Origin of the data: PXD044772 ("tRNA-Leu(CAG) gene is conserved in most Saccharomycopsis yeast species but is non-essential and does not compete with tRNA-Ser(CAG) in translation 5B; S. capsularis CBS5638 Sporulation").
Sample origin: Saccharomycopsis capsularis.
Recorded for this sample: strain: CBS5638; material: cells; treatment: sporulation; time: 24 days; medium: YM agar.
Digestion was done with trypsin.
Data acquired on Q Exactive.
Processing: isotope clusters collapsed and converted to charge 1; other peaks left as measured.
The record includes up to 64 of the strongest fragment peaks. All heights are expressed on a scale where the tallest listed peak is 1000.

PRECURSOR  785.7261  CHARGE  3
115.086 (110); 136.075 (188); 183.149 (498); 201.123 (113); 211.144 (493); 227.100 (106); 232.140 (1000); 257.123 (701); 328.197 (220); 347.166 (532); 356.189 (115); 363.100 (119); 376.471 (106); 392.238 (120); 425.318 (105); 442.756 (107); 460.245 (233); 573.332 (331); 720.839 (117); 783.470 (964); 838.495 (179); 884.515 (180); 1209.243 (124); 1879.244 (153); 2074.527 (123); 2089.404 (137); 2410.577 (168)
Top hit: AANVPIEWESC[+57.0215]DVTPLLIN[+0.9840]GR (highly likely)
Calculated mass: 2354.1576 Da
Precursor error: -0.5 ppm
Bonds covered: 8 of 20
Source protein: Isocitrate dehydrogenase [NAD] subunit 2, mitochondrial (DASC09_009100, A0AAV5QGK1)
Residues: 59-79
Observed mass: 2354.156 Da
Peak annotations:
* 232.140 = y2
* 783.470 = y7
* 257.123 = b3
* 347.166 = y3
* 183.149 = internal PI-CO
* 211.144 = internal PI
* 573.332 = y5
* 460.245 = y4
* 328.197 = a4
* 884.515 = y8
* 392.238 = y7^2+
* 356.189 = b4
* 201.123 = internal VT
* 115.086 = a2
* 442.756 = y8^2+